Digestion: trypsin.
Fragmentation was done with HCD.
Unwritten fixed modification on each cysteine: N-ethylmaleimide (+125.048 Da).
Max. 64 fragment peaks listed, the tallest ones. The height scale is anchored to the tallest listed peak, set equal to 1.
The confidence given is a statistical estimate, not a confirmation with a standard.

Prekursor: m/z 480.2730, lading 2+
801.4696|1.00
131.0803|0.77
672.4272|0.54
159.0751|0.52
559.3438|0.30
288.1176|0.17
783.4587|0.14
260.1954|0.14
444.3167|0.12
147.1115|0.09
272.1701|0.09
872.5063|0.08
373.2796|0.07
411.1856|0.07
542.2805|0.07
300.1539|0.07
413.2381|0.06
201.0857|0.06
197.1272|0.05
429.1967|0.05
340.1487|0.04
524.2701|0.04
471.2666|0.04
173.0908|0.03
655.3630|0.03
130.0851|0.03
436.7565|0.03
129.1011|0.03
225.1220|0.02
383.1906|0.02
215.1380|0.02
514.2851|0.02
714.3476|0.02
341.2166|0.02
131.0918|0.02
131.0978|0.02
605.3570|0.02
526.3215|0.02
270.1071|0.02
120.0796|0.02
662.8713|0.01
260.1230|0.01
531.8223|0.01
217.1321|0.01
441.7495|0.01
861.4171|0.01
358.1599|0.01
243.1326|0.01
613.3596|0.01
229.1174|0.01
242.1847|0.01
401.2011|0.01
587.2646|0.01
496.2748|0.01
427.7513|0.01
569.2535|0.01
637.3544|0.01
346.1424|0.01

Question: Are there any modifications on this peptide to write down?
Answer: Modifications to report: none.

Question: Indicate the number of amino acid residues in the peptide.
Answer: A total of 9 residues.

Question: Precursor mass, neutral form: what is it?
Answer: Result 958.531 Da; calc: (m/z − 1.00728) × 2.

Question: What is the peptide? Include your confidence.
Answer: SAELDALLK
Conf.: firm
Close rivals: none in contention

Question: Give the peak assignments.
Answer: y1-H2O 129.10; y1-NH3 130.09; a2 131.08; y1 147.11; b2 159.08; int(AE-CO) 173.09; int(AE) 201.09; int(EL-CO) 215.14; int(EL-H2O) 225.12; int(LD) 229.12; y2-H2O 242.18; int(EL) 243.13; a3 260.12; y2 260.20; b3-H2O 270.11; b3 288.12; int(LDA) 300.15; int(ELD-H2O) 340.15; int(ELD) 358.16; y3 373.28; b4-H2O 383.19; b4 401.20; int(LDAL) 413.24; y8-H2O++ 427.75; int(AELD) 429.20; y8++ 436.76; y4 444.32; prec-H2O++ 471.27; y5 559.34; b6-H2O 569.25; b6 587.26; y6 672.43; y7-H2O 783.46; y7 801.47; y8 872.51

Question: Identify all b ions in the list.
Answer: b2, b3, b4 and b6.

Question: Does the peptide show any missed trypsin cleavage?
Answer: No site was missed.